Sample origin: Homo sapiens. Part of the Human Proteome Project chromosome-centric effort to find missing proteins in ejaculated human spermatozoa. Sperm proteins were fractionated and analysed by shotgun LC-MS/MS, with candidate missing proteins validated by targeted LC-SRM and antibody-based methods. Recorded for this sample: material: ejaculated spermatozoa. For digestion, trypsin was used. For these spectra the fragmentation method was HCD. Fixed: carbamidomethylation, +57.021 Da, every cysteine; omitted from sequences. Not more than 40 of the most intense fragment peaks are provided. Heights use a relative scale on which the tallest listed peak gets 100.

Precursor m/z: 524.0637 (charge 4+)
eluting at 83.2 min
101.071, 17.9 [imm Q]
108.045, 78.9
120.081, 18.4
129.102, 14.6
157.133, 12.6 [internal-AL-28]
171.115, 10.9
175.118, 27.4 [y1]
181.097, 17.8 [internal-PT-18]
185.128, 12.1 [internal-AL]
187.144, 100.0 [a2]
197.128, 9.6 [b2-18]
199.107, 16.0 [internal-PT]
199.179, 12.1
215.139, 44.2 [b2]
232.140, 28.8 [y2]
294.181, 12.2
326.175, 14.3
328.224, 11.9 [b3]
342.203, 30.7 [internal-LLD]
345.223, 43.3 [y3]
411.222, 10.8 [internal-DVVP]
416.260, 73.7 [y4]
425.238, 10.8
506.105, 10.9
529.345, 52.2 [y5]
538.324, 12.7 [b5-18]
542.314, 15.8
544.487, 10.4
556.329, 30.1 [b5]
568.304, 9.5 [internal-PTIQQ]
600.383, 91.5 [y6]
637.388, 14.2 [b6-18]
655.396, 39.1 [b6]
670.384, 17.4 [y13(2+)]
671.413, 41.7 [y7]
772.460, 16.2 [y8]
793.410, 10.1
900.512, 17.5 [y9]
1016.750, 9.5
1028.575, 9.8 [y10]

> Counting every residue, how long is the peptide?
Residues: 20.

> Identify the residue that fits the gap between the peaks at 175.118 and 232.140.
It works out to 57.022, which fits glycine (G) (residue mass 57.021).

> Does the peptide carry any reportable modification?
None to report.

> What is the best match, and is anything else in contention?
#1 TLLLDVVPTIQQTAALALGR (confidence 0.99)